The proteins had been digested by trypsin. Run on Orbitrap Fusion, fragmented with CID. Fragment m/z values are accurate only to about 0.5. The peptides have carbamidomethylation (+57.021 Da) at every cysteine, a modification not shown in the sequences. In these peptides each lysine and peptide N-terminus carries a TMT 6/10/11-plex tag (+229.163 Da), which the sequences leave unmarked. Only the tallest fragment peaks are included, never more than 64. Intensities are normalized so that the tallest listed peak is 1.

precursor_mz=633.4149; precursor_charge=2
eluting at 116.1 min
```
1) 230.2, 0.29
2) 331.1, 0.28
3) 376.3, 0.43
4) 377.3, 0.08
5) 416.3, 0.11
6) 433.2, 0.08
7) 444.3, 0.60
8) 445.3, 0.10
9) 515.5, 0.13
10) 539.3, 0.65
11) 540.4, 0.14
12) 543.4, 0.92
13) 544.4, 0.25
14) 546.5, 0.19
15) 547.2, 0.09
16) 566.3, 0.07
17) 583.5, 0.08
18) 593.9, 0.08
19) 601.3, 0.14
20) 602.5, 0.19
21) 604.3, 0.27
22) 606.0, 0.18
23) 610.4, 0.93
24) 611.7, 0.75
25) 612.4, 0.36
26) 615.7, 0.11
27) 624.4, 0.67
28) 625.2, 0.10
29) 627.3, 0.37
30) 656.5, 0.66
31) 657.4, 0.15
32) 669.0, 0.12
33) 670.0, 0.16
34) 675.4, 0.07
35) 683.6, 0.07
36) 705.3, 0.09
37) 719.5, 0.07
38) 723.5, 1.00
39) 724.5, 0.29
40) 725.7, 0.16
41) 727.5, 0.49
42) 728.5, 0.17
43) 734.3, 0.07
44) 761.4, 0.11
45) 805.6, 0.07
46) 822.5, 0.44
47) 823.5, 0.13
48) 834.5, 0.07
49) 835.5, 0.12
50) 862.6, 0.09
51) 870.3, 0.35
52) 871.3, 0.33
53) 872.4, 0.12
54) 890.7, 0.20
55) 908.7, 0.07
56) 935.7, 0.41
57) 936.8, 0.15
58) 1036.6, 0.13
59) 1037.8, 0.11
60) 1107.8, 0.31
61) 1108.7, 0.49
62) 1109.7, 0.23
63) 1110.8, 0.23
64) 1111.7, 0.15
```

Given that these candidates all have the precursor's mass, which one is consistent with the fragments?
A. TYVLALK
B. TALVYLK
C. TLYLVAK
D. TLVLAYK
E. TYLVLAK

Candidate D. Matched ions (b and y): 4 for A, 6 for B, 7 for C, 12 for D and 4 for E.

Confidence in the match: almost certain, 99%
Annotated peaks:
mz,ion
723.5,y4+
610.4,y3+
543.4,b3+
624.4,p-H2O++
656.5,b4+
539.3,y2+
444.3,b2+
727.5,b5+
822.5,y5+
376.3,y1+
935.7,y6+
724.5,y4+ isotope
331.1,b1+
544.4,b3+ isotope
890.7,b6+
728.5,b5+ isotope
657.4,b4+ isotope
936.8,y6+ isotope
540.4,y2+ isotope
823.5,y5+ isotope
515.5,a3+
416.3,a2+
445.3,b2+ isotope
862.6,a6+
377.3,y1+ isotope
805.6,y5-NH3+